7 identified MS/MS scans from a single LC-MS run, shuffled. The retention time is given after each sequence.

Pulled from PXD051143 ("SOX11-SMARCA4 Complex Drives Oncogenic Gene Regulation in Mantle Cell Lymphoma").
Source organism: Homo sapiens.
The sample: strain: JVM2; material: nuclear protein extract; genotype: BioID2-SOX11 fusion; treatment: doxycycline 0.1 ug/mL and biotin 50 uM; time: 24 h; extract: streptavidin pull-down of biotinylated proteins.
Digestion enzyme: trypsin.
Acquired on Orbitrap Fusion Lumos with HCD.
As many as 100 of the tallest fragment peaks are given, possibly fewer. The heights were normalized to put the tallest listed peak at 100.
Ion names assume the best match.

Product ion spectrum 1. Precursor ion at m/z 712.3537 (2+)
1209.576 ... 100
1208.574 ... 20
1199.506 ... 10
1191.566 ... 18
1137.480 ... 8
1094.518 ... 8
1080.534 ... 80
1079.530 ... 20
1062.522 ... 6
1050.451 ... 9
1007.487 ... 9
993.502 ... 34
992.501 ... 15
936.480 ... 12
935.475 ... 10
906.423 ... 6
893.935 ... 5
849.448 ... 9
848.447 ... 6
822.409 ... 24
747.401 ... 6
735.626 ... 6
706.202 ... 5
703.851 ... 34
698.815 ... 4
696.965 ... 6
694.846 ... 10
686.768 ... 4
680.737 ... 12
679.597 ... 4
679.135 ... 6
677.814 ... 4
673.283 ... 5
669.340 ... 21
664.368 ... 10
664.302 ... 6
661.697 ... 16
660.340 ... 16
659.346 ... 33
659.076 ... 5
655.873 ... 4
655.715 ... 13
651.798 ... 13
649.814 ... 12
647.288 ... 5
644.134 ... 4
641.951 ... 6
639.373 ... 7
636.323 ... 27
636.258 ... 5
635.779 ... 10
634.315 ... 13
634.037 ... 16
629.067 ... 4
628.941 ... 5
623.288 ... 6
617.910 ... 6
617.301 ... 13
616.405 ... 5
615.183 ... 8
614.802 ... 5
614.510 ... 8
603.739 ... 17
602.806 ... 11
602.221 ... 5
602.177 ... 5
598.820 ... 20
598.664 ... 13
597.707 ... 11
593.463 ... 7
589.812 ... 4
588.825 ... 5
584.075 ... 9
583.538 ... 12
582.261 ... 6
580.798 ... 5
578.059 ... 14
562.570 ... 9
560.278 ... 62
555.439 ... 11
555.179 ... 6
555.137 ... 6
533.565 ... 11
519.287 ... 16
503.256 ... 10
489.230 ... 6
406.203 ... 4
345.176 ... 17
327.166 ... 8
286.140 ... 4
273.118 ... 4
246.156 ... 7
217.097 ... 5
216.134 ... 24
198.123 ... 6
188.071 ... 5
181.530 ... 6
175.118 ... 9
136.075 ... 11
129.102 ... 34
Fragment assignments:
175.118,y1
406.203,y4
519.287,y5
634.315,y6
747.401,y7
848.447,y8
935.475,y9
992.501,y10
1079.530,y11
1208.574,y12
216.134,b2
345.176,b3
489.230,b5
198.123,b2-18
327.166,b3-18
936.480,y9 iso1
Top hit: SKESGSTLDLSGSR
Confidence: very high, 99%
Eluted at 14.3 min

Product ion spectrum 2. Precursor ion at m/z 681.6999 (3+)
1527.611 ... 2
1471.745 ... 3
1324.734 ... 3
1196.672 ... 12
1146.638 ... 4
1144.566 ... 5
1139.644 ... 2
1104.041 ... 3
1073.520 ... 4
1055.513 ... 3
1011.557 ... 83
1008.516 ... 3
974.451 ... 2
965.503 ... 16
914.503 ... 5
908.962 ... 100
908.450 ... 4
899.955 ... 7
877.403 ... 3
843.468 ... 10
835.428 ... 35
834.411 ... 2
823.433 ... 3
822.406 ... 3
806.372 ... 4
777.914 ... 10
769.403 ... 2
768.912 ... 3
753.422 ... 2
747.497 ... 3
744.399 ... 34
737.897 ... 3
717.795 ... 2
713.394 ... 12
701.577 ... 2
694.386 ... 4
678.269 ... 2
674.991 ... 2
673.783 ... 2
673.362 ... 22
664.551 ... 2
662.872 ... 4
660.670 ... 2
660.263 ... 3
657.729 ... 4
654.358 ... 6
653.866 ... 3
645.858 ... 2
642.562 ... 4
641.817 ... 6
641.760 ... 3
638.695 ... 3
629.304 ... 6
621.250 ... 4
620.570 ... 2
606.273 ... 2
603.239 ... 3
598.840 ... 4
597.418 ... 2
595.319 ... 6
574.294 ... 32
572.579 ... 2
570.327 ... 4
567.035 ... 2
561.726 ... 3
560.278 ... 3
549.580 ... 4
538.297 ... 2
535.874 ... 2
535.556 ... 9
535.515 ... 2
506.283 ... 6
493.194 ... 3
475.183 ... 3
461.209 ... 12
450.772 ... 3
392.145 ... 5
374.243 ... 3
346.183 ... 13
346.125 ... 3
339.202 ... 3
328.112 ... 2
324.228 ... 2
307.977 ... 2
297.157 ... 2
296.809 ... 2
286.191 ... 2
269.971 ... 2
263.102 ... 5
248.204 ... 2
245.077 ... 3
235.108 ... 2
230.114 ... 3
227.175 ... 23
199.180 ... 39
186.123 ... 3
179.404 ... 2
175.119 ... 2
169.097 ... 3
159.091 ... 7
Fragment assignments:
175.119,y1
346.183,y3
461.209,y4
574.294,y5
673.362,y6
744.399,y7
843.468,y8
914.503,y9
1011.557,y10
506.283,y10(2+)
1139.644,y11
570.327,y11(2+)
1196.672,y12
598.840,y12(2+)
1324.734,y13
662.872,y13(2+)
713.394,y14(2+)
777.914,y15(2+)
835.428,y16(2+)
908.962,y17(2+)
965.503,y18(2+)
227.175,b2
374.243,b3
653.866,y13-18(2+)
654.358,y13-17(2+)
768.912,y15-18(2+)
769.403,y15-17(2+)
899.955,y17-18(2+)
199.180,a2
169.097,int PA
186.123,int GK
230.114,int TQ
235.108,int FD-28
245.077,int DE
263.102,int FD
328.112,int DET-18
339.202,int PAVA
346.125,int DET
392.145,int FDE
493.194,int FDET
Top hit: LLFDETQGKPAVAVIDNGR
Confidence: very high, 99%
Eluted at 47.8 min

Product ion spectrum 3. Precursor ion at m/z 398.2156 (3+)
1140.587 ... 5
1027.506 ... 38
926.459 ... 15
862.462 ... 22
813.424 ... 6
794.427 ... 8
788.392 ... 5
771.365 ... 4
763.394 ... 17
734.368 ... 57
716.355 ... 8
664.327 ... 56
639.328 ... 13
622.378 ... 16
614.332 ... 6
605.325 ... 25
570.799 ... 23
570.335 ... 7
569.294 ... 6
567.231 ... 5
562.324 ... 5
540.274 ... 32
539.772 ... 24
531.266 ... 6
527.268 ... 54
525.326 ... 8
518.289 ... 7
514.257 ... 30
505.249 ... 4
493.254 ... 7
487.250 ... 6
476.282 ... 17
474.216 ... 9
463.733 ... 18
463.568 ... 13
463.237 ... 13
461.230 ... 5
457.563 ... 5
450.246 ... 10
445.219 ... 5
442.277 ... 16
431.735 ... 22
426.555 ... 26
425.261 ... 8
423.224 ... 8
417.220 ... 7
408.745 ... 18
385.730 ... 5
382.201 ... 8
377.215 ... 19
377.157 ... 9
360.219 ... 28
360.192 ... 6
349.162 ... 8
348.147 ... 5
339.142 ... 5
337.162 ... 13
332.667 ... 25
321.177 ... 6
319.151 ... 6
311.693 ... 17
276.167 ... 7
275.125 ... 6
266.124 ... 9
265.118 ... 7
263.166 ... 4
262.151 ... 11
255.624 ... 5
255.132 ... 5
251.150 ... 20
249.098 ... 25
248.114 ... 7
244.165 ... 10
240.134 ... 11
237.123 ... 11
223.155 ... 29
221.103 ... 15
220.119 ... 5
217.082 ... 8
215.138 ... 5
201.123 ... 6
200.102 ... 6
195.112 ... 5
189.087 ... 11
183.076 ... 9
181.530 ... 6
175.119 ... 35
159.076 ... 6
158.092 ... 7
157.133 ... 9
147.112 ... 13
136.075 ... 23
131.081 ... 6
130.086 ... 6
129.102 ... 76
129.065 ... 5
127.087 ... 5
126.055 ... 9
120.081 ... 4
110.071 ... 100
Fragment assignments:
175.119,y1
276.167,y2
377.215,y3
476.282,y4
605.325,y5
734.368,y6
862.462,y7
431.735,y7(2+)
539.772,y9(2+)
201.123,b2
158.092,y1-17
360.192,y3-17
423.224,y7-17(2+)
487.250,y8-18(2+)
569.294,b5-18
540.274,y9(2+) iso1
Top hit: ISEKEEVTTR isolated at M+1
Confidence: high, 90%
Could also be: [Gln->pyro-Glu]-QQHPPPPPRR - very low, 5%
More than one sequence is compatible with the scan.
Eluted at 7.2 min

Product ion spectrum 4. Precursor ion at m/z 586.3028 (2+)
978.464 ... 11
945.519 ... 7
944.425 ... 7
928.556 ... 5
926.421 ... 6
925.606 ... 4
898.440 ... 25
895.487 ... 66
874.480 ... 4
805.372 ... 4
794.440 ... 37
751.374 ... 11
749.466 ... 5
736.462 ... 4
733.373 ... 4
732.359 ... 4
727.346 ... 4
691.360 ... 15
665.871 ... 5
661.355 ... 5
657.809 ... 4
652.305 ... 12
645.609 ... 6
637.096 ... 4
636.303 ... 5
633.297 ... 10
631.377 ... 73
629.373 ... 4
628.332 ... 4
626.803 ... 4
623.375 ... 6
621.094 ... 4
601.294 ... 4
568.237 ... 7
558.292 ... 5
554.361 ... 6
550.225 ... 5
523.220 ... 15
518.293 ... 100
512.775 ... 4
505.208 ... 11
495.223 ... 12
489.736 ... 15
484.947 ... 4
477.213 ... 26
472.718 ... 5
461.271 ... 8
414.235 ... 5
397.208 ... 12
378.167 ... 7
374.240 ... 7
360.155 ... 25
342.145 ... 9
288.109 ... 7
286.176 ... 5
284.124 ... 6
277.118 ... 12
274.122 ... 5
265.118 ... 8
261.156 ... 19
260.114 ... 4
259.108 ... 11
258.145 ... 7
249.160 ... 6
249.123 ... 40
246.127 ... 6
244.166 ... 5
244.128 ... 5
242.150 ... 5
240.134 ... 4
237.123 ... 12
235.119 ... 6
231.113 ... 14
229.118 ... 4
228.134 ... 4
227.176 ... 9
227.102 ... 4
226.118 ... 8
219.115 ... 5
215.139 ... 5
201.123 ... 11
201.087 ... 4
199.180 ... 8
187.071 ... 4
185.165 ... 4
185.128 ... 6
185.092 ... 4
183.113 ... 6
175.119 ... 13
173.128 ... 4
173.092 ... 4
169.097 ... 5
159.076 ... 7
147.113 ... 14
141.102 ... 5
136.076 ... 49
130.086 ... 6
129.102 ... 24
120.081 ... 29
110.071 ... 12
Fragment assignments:
147.113,y1
261.156,y2
374.240,y3
461.271,y4
518.293,y5
631.377,y6
794.440,y7
895.487,y8
277.118,b2
378.167,b3
129.102,y1-18
130.086,y1-17
244.128,y2-17
512.775,y9-18(2+)
259.108,b2-18
360.155,b3-18
523.220,b4-18
636.303,b5-18
249.123,a2
173.128,int SL-28
183.113,int SL-18
201.123,int SL
228.134,int LN
237.123,int TY-28
240.134,int IGS-18
258.145,int IGS
265.118,int TY
120.081,immonium F
136.076,immonium Y
Top hit: EFTYIGSLNK
Confidence: very high, 99%
Eluted at 42.4 min

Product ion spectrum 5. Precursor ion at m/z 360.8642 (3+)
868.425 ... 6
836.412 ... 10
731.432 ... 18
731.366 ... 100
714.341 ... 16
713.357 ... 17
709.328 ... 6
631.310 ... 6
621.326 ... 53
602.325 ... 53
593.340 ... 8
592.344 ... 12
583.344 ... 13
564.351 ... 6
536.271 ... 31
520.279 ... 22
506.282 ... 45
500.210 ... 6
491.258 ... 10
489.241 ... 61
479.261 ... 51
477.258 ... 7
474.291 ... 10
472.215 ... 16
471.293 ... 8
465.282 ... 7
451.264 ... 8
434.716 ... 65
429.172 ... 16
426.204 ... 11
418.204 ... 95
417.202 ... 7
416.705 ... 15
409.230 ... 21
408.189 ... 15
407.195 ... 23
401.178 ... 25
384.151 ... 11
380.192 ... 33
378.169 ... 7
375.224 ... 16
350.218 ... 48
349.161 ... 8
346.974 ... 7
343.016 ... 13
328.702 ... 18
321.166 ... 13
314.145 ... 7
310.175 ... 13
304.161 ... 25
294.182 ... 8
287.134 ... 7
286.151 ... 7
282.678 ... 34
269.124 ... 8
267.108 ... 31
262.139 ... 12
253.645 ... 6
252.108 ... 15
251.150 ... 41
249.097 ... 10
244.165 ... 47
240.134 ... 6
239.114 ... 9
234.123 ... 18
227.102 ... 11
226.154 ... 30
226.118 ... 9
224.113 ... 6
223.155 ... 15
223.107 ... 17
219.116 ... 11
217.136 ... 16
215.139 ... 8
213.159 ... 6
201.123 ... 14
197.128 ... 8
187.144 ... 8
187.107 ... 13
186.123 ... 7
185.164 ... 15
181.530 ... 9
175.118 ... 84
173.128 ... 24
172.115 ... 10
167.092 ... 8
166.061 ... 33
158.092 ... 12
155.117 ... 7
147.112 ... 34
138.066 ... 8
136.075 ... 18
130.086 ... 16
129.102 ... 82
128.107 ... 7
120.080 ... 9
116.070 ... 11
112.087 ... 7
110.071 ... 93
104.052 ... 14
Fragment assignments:
175.118,y1
304.161,y2
418.204,y3
489.241,y4
602.325,y5
731.366,y6
868.425,y7
434.716,y7(2+)
491.258,y8(2+)
213.159,b2
350.218,b3
479.261,b4
240.134,b4(2+)
592.344,b5
158.092,y1-17
286.151,y2-18
287.134,y2-17
401.178,y3-17
472.215,y4-17
713.357,y6-18
714.341,y6-17
426.204,y7-17(2+)
185.164,a2
451.264,a4
564.351,a5
223.155,int IH-28
239.114,int HE-28
249.097,int HE-18
251.150,int IH
267.108,int HE
380.192,int IHE
110.071,immonium H
112.087,immonium R-17
Top hit: VIHELANER
Confidence: very high, 99%
Eluted at 9.9 min

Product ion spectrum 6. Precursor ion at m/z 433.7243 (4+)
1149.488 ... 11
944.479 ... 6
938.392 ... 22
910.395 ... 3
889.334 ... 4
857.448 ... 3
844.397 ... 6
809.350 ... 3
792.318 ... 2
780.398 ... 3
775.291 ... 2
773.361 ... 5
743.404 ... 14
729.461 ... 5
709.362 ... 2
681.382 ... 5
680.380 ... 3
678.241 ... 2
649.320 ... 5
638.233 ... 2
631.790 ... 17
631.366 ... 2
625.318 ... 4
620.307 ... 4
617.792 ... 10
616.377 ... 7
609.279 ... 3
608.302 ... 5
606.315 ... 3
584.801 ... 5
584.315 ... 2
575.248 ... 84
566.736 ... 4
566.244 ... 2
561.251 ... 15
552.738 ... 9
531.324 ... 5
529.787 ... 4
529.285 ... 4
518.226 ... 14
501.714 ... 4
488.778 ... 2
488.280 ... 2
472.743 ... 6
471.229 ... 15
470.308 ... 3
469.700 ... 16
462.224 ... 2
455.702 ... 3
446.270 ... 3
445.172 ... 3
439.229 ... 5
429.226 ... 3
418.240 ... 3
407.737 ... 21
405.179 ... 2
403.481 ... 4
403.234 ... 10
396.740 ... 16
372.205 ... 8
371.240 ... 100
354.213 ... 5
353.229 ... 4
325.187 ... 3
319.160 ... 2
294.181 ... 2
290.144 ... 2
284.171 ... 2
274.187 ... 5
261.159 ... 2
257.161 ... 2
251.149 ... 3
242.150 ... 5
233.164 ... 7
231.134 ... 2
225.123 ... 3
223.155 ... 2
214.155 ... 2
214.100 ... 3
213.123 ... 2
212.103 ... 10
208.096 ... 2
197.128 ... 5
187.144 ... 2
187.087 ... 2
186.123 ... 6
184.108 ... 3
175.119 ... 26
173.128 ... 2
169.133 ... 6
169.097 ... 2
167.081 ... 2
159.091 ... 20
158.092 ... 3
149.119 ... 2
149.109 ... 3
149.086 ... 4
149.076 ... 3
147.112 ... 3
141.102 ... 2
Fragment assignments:
175.119,y1
274.187,y2
371.240,y3
186.123,y3(2+)
470.308,y4
261.159,b2
649.320,b5
809.350,b6
405.179,b6(2+)
938.392,b7
469.700,b7(2+)
518.226,b8(2+)
1149.488,b9
575.248,b9(2+)
631.790,b10(2+)
158.092,y1-17
257.161,y2-17
353.229,y3-18
354.213,y3-17
792.318,b6-17
566.244,b9-18(2+)
566.736,b9-17(2+)
233.164,a2
910.395,a7
169.133,int VP-28
184.108,int PN-28
197.128,int VP
212.103,int PN
325.187,int PNL
Top hit: FINHHC[Carbamidomethyl]EPNLVPVR
Confidence: very high, 99%
Eluted at 21.9 min

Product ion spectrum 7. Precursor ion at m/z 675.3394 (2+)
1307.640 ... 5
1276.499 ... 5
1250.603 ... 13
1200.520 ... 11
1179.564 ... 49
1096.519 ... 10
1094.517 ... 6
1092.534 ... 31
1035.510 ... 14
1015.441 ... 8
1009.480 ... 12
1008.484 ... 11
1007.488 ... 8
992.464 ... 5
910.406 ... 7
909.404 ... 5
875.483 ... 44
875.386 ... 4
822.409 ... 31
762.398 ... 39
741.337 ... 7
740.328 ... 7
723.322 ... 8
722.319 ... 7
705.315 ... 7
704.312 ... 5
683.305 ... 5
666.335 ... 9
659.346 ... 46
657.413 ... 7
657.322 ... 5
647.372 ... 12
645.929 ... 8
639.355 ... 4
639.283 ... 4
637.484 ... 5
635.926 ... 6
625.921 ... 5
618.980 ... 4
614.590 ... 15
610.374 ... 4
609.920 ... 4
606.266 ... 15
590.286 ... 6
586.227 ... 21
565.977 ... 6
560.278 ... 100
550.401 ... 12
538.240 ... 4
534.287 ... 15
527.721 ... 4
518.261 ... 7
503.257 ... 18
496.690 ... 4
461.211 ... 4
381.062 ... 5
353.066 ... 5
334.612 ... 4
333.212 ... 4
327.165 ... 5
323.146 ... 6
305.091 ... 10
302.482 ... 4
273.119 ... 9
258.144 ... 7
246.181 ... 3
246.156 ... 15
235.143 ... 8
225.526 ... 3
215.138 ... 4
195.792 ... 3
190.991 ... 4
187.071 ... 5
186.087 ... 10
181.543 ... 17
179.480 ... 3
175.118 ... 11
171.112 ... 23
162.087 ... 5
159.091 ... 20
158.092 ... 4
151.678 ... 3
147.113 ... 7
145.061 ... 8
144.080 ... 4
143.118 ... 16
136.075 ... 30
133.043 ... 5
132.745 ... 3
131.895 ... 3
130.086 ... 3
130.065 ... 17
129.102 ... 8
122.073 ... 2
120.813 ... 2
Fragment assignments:
147.113,y1
246.181,y2
333.212,y3
534.287,y5
647.372,y6
762.398,y7
875.483,y8
1035.510,y9
518.261,y9(2+)
1092.534,y10
1179.564,y11
590.286,y11(2+)
1250.603,y12
171.112,b2
258.144,b3
129.102,y1-18
130.086,y1-17
143.118,a2
666.335,p-18(2+)
305.091,int SGC[Carbamidomethyl]
133.043,immonium C(cam)
Top hit: VASGC[Carbamidomethyl]LDINSSVK
Confidence: very high, 99%
Eluted at 25.7 min